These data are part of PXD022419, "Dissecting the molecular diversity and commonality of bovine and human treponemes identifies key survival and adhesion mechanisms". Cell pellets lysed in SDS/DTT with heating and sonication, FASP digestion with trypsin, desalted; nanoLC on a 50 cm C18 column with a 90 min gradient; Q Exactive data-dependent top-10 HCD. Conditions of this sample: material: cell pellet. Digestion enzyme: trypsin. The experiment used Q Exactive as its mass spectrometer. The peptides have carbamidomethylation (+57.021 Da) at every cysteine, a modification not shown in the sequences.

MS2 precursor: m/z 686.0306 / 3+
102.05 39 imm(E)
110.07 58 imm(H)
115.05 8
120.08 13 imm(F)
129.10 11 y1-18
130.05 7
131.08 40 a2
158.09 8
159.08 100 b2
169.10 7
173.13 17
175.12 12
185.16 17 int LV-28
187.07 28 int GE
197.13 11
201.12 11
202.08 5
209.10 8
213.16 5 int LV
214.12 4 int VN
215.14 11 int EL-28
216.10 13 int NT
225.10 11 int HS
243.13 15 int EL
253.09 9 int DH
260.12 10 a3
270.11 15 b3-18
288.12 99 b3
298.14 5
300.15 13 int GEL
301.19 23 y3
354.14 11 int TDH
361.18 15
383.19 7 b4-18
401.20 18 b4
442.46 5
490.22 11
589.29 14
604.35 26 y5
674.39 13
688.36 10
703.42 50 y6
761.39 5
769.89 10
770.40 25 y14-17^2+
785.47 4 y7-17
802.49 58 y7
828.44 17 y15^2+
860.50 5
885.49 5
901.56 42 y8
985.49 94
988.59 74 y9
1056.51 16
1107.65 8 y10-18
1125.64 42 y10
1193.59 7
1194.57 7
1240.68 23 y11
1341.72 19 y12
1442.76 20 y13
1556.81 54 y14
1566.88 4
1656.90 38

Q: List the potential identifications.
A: TGELVNTTDHSVVVFRPGK
Reliability: 99%
Looks chimeric with: LSNANFTDHAPAEVVEGER (3+), giving y1 175.12, b2 201.12, y3 361.18, y4 490.22, y5 589.29, y6 688.36, y9 985.49, y11 1193.59